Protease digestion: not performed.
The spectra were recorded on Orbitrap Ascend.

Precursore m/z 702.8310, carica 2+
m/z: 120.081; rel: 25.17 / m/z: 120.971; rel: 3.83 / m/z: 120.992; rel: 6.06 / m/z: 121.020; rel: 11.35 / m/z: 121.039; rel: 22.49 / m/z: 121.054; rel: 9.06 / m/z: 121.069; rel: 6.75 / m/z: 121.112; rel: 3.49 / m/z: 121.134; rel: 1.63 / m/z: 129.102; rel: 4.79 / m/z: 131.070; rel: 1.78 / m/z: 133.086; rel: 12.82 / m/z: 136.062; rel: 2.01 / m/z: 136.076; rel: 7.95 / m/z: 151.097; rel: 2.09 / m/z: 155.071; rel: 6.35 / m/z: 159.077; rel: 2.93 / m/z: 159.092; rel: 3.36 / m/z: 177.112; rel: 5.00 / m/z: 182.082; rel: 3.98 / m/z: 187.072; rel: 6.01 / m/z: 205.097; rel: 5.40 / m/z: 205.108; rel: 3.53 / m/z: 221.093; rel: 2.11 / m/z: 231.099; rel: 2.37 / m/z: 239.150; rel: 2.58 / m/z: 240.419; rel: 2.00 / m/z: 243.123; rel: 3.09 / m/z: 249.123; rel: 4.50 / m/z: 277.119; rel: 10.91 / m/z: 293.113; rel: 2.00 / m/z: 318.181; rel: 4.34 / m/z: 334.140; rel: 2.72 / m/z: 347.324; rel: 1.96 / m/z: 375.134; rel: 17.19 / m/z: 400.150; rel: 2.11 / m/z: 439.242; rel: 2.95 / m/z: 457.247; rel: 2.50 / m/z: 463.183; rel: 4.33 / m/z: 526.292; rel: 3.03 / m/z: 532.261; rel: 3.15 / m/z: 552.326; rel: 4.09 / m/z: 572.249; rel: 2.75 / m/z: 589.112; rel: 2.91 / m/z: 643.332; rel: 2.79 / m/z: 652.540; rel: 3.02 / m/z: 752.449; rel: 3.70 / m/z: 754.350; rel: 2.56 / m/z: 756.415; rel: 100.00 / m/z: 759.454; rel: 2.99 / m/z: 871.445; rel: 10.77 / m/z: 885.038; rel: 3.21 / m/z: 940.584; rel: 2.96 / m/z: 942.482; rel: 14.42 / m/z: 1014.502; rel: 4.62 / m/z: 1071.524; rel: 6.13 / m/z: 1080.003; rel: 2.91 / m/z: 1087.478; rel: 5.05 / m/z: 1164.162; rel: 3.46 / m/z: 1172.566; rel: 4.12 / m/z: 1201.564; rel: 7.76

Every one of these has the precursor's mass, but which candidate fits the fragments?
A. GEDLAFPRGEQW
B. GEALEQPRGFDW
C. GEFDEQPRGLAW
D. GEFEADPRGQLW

GEFEADPRGQLW, choice D.

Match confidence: 0.99
Peak labels:
756.415,y6
120.081,imm. F
942.482,y8
277.119,internal-EF
871.445,y7
1201.564,y10-NH3
1071.524,y9
187.072,b2
205.097,y1
1087.478,b10
249.123,internal-EF-CO
318.181,y2
463.183,b4
552.326,internal-PRGQL
159.092,imm. W
439.242,internal-PRGQ
159.077,a2
334.140,b3